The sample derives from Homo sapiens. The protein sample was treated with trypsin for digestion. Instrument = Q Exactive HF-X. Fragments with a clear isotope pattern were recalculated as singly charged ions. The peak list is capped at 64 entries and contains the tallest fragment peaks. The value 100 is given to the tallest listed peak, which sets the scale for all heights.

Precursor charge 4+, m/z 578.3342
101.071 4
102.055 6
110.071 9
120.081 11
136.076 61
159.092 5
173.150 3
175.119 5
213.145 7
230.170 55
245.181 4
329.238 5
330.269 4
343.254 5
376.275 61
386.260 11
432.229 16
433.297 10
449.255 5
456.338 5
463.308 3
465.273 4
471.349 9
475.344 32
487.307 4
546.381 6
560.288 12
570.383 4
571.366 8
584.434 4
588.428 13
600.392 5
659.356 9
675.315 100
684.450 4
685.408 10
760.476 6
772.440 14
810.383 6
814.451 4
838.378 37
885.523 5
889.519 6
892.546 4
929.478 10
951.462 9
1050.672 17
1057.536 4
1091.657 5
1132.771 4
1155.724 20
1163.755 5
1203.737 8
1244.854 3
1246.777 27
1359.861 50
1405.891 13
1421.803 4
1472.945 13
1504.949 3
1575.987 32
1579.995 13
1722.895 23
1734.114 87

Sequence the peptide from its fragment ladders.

Precursor at m/z 578.3342 and 4+, hence neutral mass 2309.308 Da.

y ions read from the C-terminal end; the starting point is water plus a proton (19.018):
y1 376.275: +357.257 = K(+229.16)
y2 475.344: +99.069 = V
y3 588.428: +113.084 = L/I
y5 760.476: +172.048 = a gap that could be D + G
y6 889.519: +129.043 = E
y7 1246.777: +357.258 = K(+229.16)
y8 1359.861: +113.084 = L/I
y9 1472.945: +113.084 = L/I
What is left from the last y ion to MH+: 837.37 = a gap of unknown composition

The b ladder begins at 1.007 (a proton) and is read from the N-terminus:
b2 432.229: +431.222 = a gap that could be A + M, or D + S, after taking off the terminal +229.16
b3 560.288: +128.059 = Q
b4 675.315: +115.027 = D
b5 838.378: +163.063 = Y
b6 951.462: +113.084 = L/I
b8 1421.803: +470.341 = a gap that could be K(+229.16) + L/I
b ion 1722.895: +301.092 = a gap that could be D + W
Last b ion to whole peptide (MH+, less water): 569.41 = a gap of unknown composition

What the steps support is (431.222 Da)QDYLLK(+229.16)E(172.048 Da)LVK(+229.16); they leave the rest open. I and L are not distinguished.

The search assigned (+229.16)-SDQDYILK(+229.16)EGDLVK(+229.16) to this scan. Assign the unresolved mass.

The gap of 431.222 is (+229.16)-SD, calculated 431.222.
The gap of 172.048 is GD, calculated 172.048.
Its calculated mass is 2309.309 Da, and the precursor gives 2309.308.

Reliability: 99%
Annotation: 101.071 -> imm(Q) | 102.055 -> imm(E) | 136.076 -> imm(Y) | 230.170 -> intact tag | 376.275 -> y1 | 432.229 -> b2 | 471.349 -> internal LK(+229.16) | 475.344 -> y2 | 487.307 -> internal K(+229.16)E | 560.288 -> b3 | 584.434 -> internal ILK(+229.16) | 588.428 -> y3 | 600.392 -> internal LK(+229.16)E | 659.356 -> internal K(+229.16)EGD | 675.315 -> b4 | 760.476 -> y5 | 810.383 -> a5 | 838.378 -> b5 | 889.519 -> y6 | 951.462 -> b6 | 1246.777 -> y7 | 1359.861 -> y8 | 1421.803 -> b8 | 1472.945 -> y9 | 1722.895 -> b11